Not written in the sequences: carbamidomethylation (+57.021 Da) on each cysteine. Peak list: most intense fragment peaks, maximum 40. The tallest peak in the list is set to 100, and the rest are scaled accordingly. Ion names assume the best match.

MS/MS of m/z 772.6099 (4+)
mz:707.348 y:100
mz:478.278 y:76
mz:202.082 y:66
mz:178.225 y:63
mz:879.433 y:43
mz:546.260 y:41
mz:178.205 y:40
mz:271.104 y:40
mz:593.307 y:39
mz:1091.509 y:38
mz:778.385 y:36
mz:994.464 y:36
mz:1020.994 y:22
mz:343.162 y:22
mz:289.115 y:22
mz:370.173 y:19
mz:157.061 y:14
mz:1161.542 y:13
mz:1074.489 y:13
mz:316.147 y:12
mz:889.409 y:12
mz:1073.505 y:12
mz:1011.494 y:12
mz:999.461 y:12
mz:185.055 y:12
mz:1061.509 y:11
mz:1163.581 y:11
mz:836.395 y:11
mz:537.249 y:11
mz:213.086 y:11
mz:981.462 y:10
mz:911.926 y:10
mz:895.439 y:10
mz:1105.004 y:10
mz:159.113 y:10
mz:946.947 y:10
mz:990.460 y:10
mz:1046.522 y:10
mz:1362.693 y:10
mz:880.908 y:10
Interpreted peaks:
707.348  y(6)
478.278  y(4)
202.082  b(2)
879.433  y(8)
546.260  y(10)^2
271.104  b(3)-18
593.307  y(5)
1091.509  y(10)
778.385  y(7)
994.464  y(9)
289.115  b(3)
370.173  b(4)-18
1074.489  y(10)-17
1073.505  y(10)-18
1011.494  y(18)-18^2
185.055  b(2)-17
213.086  int. PD
1105.004  b(19)^2
990.460  b(17)-17^2
Plausible peptides: {"SNSVEMDWVLK(gg)HTGPNSPDTANDGFVR": "90%"}
Precursor mass error: -1.5 ppm
Matched intensity: 65%
Measured neutral mass: 3086.410 Da

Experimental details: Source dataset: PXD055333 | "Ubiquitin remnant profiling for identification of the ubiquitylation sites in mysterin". Organism: Homo sapiens. The digestion used trypsin. Run on Orbitrap Fusion Lumos, fragmented with HCD.